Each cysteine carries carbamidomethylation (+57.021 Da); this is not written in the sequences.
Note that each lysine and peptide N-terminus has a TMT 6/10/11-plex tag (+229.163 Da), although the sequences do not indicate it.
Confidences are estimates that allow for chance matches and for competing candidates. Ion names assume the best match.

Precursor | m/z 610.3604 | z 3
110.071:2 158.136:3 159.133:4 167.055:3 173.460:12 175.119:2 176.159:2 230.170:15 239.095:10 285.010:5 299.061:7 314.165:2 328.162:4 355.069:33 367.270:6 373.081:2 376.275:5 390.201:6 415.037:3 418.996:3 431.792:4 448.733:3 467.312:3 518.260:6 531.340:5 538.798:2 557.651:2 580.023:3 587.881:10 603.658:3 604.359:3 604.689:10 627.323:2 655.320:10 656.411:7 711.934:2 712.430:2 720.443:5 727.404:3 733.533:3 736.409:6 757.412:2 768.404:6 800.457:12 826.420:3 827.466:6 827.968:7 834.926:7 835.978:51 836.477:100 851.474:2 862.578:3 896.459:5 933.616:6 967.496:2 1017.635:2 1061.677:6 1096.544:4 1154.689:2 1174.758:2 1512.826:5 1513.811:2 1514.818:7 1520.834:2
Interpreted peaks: [(110.071, "imm(H)"), (230.170, "tag ion"), (328.162, "b3 2+"), (367.270, "y2 2+"), (376.275, "y1"), (390.201, "b1"), (431.792, "y3 2+"), (448.733, "b5 2+"), (467.312, "y4 2+"), (518.260, "b2"), (531.340, "y5 2+"), (587.881, "y6 2+"), (604.359, "precursor-H2O 3+"), (604.689, "precursor-NH3 3+"), (627.323, "a3"), (655.320, "b3"), (656.411, "y7 2+"), (711.934, "y8-NH3 2+"), (712.430, "y8-NH3 2+ isotope"), (720.443, "y8 2+"), (727.404, "b8 2+"), (733.533, "y2"), (768.404, "b4"), (862.578, "y3"), (896.459, "b5"), (933.616, "y4"), (967.496, "b6"), (1061.677, "y5"), (1096.544, "b7"), (1174.758, "y6")]
Rank 1: CQHLQAEKK
Chance of being right: 0.99
Mods: only the fixed ones; Chemical formula: C71[13C]12H140N19[15N]3O21S; Mass error: -0.2 ppm; Measured neutral mass: 1828.059 Da; Order not shown by the fragments: none

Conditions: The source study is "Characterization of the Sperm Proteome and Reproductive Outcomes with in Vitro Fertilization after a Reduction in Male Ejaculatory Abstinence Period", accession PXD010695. The sample was taken from Homo sapiens. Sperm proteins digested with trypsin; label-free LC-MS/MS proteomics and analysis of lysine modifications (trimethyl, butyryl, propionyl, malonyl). Experimental condition: material: sperm from semen; clinical group: normal. The proteins underwent trypsin digestion. Acquisition details: instrument Orbitrap Fusion, fragmentation HCD.